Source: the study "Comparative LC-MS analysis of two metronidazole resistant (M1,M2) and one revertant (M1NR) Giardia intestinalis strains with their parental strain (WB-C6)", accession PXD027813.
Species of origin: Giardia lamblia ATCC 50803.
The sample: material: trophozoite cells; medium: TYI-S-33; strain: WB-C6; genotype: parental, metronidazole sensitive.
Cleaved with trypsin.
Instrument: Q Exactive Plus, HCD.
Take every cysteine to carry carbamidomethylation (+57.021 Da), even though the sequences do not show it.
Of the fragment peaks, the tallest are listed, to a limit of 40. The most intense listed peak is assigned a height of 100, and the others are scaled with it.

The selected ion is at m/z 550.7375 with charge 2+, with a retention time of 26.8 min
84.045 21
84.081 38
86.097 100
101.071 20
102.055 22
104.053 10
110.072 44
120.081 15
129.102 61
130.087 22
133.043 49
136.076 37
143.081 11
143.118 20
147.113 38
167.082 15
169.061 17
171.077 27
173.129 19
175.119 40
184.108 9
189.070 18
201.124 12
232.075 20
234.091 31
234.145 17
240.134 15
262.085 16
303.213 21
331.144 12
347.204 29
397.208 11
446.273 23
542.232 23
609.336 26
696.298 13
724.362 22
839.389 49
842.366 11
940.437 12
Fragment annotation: 133.043 is a1, 136.076 is immonium Y, 175.119 is y1, 234.091 is a2, 262.085 is b2, 347.204 is y3, 446.273 is y4, 609.336 is y5, 724.362 is y6, 839.389 is y7, 940.437 is y8
Proposed peptide: CTDDYVTAR (prob. 0.99)
Modified residues: only the fixed ones
Chemical formula: C44H69N13O18S
Monoisotopic mass: 1099.4604 Da
Bonds covered: 7 of 8
Source protein: High cysteine membrane protein Group 1 (GL50803_0016318, A8BEV3)
Protein positions: 1421-1429
Species: Giardia intestinalis
Order taken from the database: T7-A8